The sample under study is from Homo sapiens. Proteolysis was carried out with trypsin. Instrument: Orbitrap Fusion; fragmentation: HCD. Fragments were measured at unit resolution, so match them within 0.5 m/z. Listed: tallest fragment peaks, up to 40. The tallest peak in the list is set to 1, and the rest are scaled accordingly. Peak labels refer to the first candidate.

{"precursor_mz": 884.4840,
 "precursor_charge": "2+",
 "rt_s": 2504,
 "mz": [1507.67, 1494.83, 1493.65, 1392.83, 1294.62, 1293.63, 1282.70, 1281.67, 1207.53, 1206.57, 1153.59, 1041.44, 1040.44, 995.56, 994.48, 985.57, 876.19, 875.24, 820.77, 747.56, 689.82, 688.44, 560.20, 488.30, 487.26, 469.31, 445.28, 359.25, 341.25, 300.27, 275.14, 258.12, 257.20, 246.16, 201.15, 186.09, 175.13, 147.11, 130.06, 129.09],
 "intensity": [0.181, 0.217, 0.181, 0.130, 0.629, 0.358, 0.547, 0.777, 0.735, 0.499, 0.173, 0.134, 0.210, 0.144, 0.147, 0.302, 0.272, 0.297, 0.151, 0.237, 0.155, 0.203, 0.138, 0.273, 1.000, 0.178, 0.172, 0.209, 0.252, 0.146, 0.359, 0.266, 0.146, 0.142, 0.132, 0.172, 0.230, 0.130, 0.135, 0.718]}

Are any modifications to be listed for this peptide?
No, none to report.

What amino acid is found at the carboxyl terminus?
Lysine, written K.

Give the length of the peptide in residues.
The peptide has 15 residues.

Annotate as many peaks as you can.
{"y4": 487.26, "b11": 1281.67, "y1-18": 129.09, "b11 M+1": 1282.70, "y2": 275.14, "parent-18(2+)": 875.24, "y4 M+1": 488.30, "y2-17": 258.12, "b13(2+)": 747.56, "b9": 1040.44, "b13": 1493.65, "y4-18": 469.31, "b10": 1153.59, "b12(2+)": 689.82, "y2-18": 257.20, "b3": 300.27, "b9 M+1": 1041.44, "y1": 147.11}

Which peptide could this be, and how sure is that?
DAIQVVREELKPDQK (99%)

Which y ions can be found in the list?
y1, y2 and y4.

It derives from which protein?
Signal recognition particle subunit SRP68 (SRP68, Q9UHB9), residues 346 to 360.

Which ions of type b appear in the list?
b3, b9, b10, b11, b12 and b13.